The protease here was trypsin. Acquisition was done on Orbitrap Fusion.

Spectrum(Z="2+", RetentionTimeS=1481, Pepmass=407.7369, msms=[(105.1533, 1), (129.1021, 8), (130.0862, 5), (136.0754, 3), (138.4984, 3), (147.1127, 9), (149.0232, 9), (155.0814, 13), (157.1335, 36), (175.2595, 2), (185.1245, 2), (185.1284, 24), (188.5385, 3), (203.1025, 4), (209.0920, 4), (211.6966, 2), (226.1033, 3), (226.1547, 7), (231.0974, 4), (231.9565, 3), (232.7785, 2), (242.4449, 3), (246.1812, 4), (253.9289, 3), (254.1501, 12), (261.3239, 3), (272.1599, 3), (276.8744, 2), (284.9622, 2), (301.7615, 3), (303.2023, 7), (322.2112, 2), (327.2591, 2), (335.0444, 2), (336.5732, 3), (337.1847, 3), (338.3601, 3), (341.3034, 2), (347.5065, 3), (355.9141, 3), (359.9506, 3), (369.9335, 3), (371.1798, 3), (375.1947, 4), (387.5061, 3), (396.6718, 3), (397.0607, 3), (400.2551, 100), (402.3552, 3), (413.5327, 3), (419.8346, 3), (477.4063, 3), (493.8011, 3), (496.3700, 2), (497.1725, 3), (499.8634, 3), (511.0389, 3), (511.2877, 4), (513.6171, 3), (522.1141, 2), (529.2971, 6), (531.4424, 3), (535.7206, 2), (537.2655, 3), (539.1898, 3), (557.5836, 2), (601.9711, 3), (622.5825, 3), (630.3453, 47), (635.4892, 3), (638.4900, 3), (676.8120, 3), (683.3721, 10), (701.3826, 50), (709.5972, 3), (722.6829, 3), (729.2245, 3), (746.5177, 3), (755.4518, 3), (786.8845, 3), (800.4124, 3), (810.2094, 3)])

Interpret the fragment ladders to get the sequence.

At charge 2+, a precursor m/z of 407.7369 gives a neutral mass of 813.459 Da.

From a start of water plus a proton (19.018), the y ions read from the C-terminal end:
y1 147.1127: +128.0949 = K
y2 246.1812: +99.0685 = V
y3 303.2023: +57.0211 = G
y4 400.2551: +97.0528 = P
y5 529.2971: +129.0420 = E
y6 630.3453: +101.0482 = T
y7 701.3826: +71.0373 = A
Difference between MH+ and the last y ion: 113.08 = L/I

The spectrum is assigned to IATEPGVK, calculated mass 813.460 Da. Note that the steps do not separate L from I.

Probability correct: 99%
Peak annotations: [(400.2551, "y4"), (701.3826, "y7"), (630.3453, "y6"), (157.1335, "a2"), (185.1284, "b2"), (155.0814, "PG internal"), (254.1501, "PGV internal"), (683.3721, "y7-18"), (147.1127, "y1"), (129.1021, "y1-18"), (303.2023, "y3"), (529.2971, "y5"), (130.0862, "y1-17"), (246.1812, "y2"), (511.2877, "y5-18"), (231.0974, "TE internal"), (203.1025, "TE-28 internal")]